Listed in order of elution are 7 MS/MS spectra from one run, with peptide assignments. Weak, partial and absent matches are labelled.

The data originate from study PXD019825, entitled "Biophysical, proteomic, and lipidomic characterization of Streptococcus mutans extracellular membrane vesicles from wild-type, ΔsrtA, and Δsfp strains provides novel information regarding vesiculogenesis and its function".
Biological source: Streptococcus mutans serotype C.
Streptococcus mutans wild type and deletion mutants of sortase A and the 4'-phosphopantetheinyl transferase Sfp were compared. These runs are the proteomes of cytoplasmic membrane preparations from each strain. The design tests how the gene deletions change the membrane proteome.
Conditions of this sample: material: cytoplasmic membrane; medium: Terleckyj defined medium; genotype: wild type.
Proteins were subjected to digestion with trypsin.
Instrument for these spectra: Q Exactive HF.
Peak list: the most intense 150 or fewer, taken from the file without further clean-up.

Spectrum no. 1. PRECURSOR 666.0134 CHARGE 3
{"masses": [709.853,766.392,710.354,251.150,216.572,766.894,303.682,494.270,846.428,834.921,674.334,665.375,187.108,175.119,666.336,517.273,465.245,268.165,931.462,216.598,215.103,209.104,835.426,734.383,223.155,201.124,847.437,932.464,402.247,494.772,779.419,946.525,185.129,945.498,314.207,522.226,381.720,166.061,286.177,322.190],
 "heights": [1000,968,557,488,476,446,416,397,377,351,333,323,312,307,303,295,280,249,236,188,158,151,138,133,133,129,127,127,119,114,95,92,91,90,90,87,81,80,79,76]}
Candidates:
#1 DVIHLAASSDTANQLRER [high, 90%]
Monoisotopic mass: 1995.0134 Da; Order not fixed by the main ion series: D1-V2, A7-D10, T11-E17
Assignments: [(175.119, "y1"), (185.129, "int(LA)"), (187.108, "a2"), (215.103, "b2"), (223.155, "int(IH-CO)"), (251.150, "int(IH)"), (322.190, "int(HLA)"), (465.245, "b4"), (494.270, "y8^2+"), (494.772, "y8^2+ isotope"), (674.334, "y12^2+"), (709.853, "y13^2+"), (710.354, "y13^2+ isotope"), (766.392, "y14^2+"), (766.894, "y14^2+ isotope"), (834.921, "y15^2+"), (835.426, "y15^2+ isotope")]

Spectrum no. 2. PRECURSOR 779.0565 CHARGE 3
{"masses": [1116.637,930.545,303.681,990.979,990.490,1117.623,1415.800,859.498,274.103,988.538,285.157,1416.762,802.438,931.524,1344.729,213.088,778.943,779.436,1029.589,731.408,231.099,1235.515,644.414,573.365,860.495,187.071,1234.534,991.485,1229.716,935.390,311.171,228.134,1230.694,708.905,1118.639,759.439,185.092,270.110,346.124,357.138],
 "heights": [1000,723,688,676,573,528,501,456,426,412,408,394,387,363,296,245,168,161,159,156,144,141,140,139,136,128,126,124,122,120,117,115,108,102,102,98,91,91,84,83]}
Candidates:
#1 LNGAPPGYVGYEEGGELTEKVR [low, 60%]
Assignments: [(228.134, "b2"), (285.157, "b3"), (931.524, "y8"), (988.538, "y9"), (990.490, "y18^2+")]

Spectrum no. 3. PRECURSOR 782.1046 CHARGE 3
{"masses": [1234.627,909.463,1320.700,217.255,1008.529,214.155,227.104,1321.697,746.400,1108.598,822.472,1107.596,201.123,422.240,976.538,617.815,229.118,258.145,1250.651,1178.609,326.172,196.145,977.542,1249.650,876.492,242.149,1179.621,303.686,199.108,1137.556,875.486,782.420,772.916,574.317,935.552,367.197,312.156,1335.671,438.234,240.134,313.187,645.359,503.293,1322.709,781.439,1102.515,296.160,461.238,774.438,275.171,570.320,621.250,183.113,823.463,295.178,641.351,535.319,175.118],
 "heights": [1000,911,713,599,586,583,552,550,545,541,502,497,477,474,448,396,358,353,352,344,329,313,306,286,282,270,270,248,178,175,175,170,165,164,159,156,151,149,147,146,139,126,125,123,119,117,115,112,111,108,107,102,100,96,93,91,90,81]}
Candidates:
#1 KEQIAGKGQLNNQISSLIFQK [high, 90%]
Monoisotopic mass: 2343.2910 Da; Order not fixed by the main ion series: Q3-A5, G6-N12, S15-L17, Q20-K21
Assignments: [(240.134, "b2-H2O"), (258.145, "b2"), (275.171, "y2"), (422.240, "y3"), (535.319, "y4"), (570.320, "b5"), (641.351, "b12^2+"), (822.472, "y7"), (935.552, "y8"), (1108.598, "y20^2+")]
Likely also present: EVTPEVYTAIQDAK [z=2] - b2 229.118, y4 461.238, y5 574.317, y6 645.359, y7 746.400, y8 909.463, y9 1008.529, y11 1234.627, y12 1335.671

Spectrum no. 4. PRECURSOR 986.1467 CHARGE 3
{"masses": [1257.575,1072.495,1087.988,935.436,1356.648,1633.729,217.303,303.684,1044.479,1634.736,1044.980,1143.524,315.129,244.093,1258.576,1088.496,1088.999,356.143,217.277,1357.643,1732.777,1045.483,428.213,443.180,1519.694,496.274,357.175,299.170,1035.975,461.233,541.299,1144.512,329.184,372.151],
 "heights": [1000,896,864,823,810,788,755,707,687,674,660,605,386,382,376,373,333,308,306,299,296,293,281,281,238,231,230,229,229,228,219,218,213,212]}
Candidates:
#1 LAINEAGISPEEVNYVNAHGTSTQANEK [high, 90%]
Monoisotopic mass: 2955.4210 Da; Order not fixed by the main ion series: L1-E5, A6-I8, P10-V13, G20-Q24, A25-K28
Assignments: [(244.093, "int(NE)"), (299.170, "int(AIN)"), (315.129, "int(NEA)"), (356.143, "int(PEE)"), (357.175, "int(INE)"), (372.151, "int(NEAG)"), (428.213, "int(AINE)"), (461.233, "y4"), (541.299, "b5"), (935.436, "y9"), (1035.975, "y19-NH3^2+"), (1044.479, "y19^2+"), (1044.980, "y19^2+ isotope"), (1045.483, "y19^2+ 2nd isotope"), (1072.495, "y10"), (1087.988, "y20^2+"), (1088.496, "y20^2+ isotope"), (1088.999, "y20^2+ 2nd isotope"), (1143.524, "y11"), (1257.575, "y12"), (1258.576, "y12 isotope"), (1356.648, "y13"), (1357.643, "y13 isotope"), (1519.694, "y14"), (1633.729, "y15"), (1634.736, "y15 isotope")]

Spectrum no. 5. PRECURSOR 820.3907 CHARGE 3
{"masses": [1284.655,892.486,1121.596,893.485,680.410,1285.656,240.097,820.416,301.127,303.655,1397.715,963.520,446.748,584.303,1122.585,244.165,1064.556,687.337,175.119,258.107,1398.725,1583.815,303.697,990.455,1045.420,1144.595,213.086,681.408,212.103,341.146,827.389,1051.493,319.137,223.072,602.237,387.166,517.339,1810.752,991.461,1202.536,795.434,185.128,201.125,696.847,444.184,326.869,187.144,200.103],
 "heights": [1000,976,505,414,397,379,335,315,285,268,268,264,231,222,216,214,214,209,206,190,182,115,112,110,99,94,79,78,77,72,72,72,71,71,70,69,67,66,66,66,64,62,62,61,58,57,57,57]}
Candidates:
#1 EQFGNWNWIYGTAPDYTIKR [high, 90%]
Monoisotopic mass: 2458.1706 Da; Order not fixed by the main ion series: E1-Q2, F3-N7, T17-K19
Assignments: [(175.119, "y1"), (213.086, "int(PD)"), (240.097, "b2-H2O"), (258.107, "b2"), (301.127, "int(NW)"), (319.137, "int(FGN)"), (387.166, "b3-H2O"), (444.184, "b4-H2O"), (446.748, "y7^2+"), (517.339, "y4"), (680.410, "y5"), (681.408, "y5 isotope"), (795.434, "y6"), (892.486, "y7"), (893.485, "y7 isotope"), (963.520, "y8"), (1045.420, "b8-NH3"), (1064.556, "y9"), (1121.596, "y10"), (1284.655, "y11"), (1285.656, "y11 isotope"), (1397.715, "y12"), (1398.725, "y12 isotope"), (1583.815, "y13")]

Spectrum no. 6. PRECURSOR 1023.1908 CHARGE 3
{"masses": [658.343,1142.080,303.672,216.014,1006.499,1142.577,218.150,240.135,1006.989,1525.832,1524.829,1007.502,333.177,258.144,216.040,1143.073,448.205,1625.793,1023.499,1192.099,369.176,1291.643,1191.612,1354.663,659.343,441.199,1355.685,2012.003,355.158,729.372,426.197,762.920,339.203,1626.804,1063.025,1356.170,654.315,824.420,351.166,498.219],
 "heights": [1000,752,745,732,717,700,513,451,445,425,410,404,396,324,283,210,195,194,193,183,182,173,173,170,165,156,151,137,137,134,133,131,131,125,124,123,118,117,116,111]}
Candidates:
#1 GISVEAEVGTIGGEEDGIIGRGELAPIDDAK [high, 90%]
Monoisotopic mass: 3066.5357 Da; Order not fixed by the main ion series: G1-S3, V4-E5, A6-E7, G9-T10, G12-D16, G17-L24, P26-I27, A30-K31
Assignments: [(218.150, "y2"), (240.135, "b3-H2O"), (258.144, "b3"), (333.177, "y3"), (339.203, "b4-H2O"), (441.199, "int(PIDD)"), (448.205, "y4"), (658.343, "y6"), (659.343, "y6 isotope"), (729.372, "y7"), (762.920, "y15^2+"), (824.420, "b9-H2O"), (1006.499, "y20^2+"), (1063.025, "y21^2+"), (1142.080, "y23^2+"), (1142.577, "y23^2+ isotope"), (1143.073, "y23^2+ 2nd isotope"), (1191.612, "y24^2+"), (1291.643, "y26^2+"), (1524.829, "y15"), (1525.832, "y15 isotope"), (2012.003, "y20")]

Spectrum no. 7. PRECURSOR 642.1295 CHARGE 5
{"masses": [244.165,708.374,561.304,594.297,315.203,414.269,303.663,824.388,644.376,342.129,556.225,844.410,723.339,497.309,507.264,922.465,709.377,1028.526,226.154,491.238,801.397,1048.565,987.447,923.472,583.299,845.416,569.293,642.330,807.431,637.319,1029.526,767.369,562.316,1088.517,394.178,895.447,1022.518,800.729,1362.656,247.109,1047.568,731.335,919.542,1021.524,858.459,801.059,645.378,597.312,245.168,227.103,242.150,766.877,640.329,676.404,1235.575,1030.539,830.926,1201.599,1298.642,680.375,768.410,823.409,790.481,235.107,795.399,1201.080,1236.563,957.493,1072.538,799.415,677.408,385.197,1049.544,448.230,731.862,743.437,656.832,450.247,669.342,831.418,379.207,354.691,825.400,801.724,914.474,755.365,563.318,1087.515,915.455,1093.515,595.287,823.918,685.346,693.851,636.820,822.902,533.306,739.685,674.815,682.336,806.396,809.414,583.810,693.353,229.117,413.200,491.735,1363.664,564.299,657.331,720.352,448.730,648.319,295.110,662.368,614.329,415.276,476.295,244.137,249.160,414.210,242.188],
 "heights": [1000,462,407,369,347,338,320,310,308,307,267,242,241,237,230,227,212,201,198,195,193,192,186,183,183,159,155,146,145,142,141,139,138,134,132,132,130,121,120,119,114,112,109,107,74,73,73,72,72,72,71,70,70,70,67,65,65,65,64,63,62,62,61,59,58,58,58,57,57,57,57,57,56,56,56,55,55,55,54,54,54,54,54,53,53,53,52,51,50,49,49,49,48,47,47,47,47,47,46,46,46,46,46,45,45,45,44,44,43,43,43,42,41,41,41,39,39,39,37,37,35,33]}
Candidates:
#1 ALGFAHGFNIHFGYIKAPEDVDVFM[Oxidation]VAPK [very high, 99%]
Monoisotopic mass: 3205.6059 Da; Order not fixed by the main ion series: A1-G3, F4-H6, G7-F8, K16-A17, P18-D20, P28-K29
Assignments: [(226.154, "y2-H2O"), (242.150, "b3"), (244.165, "y2"), (245.168, "y2 isotope"), (315.203, "y3"), (342.129, "int(PED)"), (354.691, "y6^2+"), (394.178, "int(VFM[Oxidation])"), (414.269, "y4"), (415.276, "y4 isotope"), (497.309, "y5-CH4SO"), (556.225, "int(PEDVD)"), (561.304, "y5"), (583.299, "b11^2+"), (597.312, "b6"), (644.376, "y6-CH4SO"), (645.378, "y6-CH4SO isotope"), (648.319, "b12-NH3^2+"), (656.832, "b12^2+"), (657.331, "b12^2+ isotope"), (685.346, "b13^2+"), (708.374, "y6"), (709.377, "y6 isotope"), (766.877, "b14^2+"), (800.729, "b22^3+"), (801.059, "b22^3+ isotope"), (801.397, "b8"), (807.431, "y7"), (823.409, "b15^2+"), (914.474, "b17-NH3^2+"), (915.455, "b9"), (922.465, "y8"), (923.472, "y8 isotope"), (1021.524, "y9"), (1028.526, "b10"), (1029.526, "b10 isotope"), (1362.656, "y12"), (1363.664, "y12 isotope")]